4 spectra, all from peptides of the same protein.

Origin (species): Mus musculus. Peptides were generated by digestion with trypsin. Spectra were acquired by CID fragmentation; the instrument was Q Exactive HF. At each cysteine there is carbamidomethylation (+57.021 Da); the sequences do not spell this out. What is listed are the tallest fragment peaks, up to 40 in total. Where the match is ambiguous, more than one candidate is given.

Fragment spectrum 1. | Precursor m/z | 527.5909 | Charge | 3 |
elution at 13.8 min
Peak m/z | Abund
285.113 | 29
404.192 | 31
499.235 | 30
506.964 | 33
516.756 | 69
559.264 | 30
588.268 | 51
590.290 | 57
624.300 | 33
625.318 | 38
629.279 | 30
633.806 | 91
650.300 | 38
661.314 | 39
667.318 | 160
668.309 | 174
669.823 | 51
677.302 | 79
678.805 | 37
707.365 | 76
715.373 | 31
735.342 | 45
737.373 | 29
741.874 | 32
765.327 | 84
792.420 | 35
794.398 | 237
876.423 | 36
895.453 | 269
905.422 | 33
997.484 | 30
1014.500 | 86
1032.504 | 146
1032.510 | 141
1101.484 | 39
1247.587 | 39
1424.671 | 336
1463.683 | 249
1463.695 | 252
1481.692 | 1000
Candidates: {"VGSASFHTSCFRPK": "near certain"}
Assignments: 516.756 (y8^2), 590.290 (y9^2), 633.806 (y10^2), 668.309 (b7-H2O), 707.365 (y5), 794.398 (y6), 895.453 (y7), 1014.500 (y8-H2O), 1032.504 (y8), 1424.671 (y12), 1463.683 (y13-H2O), 1481.692 (y13)

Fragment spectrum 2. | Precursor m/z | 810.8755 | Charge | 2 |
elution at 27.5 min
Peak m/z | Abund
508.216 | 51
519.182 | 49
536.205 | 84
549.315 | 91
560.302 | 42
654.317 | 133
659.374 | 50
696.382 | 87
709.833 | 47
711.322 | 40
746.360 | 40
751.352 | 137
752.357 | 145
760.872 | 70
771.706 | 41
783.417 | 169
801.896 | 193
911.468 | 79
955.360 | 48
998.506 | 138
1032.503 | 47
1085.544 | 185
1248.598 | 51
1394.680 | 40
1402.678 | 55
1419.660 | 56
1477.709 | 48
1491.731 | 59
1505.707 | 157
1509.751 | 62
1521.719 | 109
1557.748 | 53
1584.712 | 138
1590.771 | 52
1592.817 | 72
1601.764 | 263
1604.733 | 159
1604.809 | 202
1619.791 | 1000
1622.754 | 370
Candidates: {"NSGNYSSQSFGGFLR": "near certain"}
Assignments: 508.216 (a5), 519.182 (b5-NH3), 536.205 (b5), 549.315 (y5), 696.382 (y6), 783.417 (y7), 911.468 (y8), 998.506 (y9), 1085.544 (y10), 1248.598 (y11), 1419.660 (y13)

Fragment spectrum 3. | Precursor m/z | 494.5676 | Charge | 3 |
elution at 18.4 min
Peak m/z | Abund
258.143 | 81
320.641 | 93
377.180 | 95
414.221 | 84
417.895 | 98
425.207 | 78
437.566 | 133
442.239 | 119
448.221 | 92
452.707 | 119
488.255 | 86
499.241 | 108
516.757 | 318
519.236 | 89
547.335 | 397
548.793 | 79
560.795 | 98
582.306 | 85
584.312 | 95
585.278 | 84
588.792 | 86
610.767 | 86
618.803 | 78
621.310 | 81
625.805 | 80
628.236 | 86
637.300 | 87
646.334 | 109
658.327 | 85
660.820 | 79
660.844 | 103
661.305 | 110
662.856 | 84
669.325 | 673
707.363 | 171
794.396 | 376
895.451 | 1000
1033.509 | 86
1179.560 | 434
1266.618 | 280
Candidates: {"GSASFHTSCFRPK": "near certain"}
Assignments: 448.221 (y7^2), 516.757 (y8^2), 547.335 (y4), 610.767 (b11-H2O^2), 660.820 (y11-NH3^2), 669.325 (y11^2), 707.363 (y5), 794.396 (y6), 895.451 (y7), 1179.560 (y9), 1266.618 (y10)

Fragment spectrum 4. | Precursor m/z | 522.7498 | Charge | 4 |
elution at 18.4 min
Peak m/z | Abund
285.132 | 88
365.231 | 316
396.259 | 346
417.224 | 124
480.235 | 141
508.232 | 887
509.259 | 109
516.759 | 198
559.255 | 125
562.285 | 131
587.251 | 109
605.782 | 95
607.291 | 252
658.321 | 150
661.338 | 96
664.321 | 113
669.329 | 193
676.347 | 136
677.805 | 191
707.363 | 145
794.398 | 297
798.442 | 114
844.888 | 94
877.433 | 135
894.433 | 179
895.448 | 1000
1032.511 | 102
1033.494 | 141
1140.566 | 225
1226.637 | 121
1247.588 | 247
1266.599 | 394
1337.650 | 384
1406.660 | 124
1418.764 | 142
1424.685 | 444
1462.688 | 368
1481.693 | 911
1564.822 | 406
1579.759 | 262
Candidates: {"HLPCVGSASFHTSCFRPK": "near certain"}
Assignments: 508.232 (b4), 516.759 (y8^2), 607.291 (b5), 664.321 (b6), 669.329 (y11^2), 707.363 (y5), 794.398 (y6), 877.433 (y7-H2O), 895.448 (y7), 1032.511 (y8), 1266.599 (y10), 1337.650 (y11), 1406.660 (y12-H2O), 1424.685 (y12), 1481.693 (y13)

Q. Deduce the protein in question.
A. Keratin-associated protein 15-1 (Krtap15-1, Q9QZU5).

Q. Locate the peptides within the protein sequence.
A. NSGNYSSQSFGGFLR (6-20), HLPCVGSASFHTSCFRPK (63-80), VGSASFHTSCFRPK (67-80), GSASFHTSCFRPK (68-80).

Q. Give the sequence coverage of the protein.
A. In residues: 33 of 150, or 22%.